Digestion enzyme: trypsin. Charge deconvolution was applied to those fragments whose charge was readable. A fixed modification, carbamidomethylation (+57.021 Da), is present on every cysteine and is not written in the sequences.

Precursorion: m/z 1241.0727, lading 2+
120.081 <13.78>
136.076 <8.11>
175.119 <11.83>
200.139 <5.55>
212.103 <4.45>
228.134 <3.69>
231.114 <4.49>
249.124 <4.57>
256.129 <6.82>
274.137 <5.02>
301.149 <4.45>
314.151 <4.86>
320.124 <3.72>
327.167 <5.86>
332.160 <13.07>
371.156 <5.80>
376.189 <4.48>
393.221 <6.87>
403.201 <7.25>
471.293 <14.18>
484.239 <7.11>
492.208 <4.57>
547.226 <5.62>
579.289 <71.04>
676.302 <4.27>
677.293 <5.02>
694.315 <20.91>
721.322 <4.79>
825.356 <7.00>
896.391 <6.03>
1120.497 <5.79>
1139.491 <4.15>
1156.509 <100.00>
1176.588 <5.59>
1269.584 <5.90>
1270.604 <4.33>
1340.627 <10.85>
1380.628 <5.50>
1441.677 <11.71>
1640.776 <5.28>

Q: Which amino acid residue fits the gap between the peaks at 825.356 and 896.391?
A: Taking the difference yields 71.035, in agreement with alanine (A), residue mass 71.037.

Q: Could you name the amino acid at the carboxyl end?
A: R (arginine).

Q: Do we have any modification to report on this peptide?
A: Yep: deamidation on N18.

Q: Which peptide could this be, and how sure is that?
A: FTTAFGDTAQTAIPYAMN(+0.98)GEFAR 0.99

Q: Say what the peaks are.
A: immonium F (120.08), immonium Y (136.08), y1 (175.12), b2-H2O (231.11), b2 (249.12), internal TAQ (301.15), internal FGD (320.12), b3-H2O (332.16), y3 (393.22), b4-H2O (403.20), y5 (579.29), y6-H2O (676.30), y6-NH3 (677.29), y6 (694.32), y7 (825.36), y8 (896.39), y10-NH3 (1139.49), y10 (1156.51), y11 (1269.58), y12 (1340.63), y13 (1441.68), y15 (1640.78)

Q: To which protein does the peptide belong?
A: Vesicle-associated membrane protein 7 (LOC118263355, A0A2H1VBH0, Spodoptera frugiperda), residues 86 to 108; the same sequence is also encoded elsewhere (other genes: 1).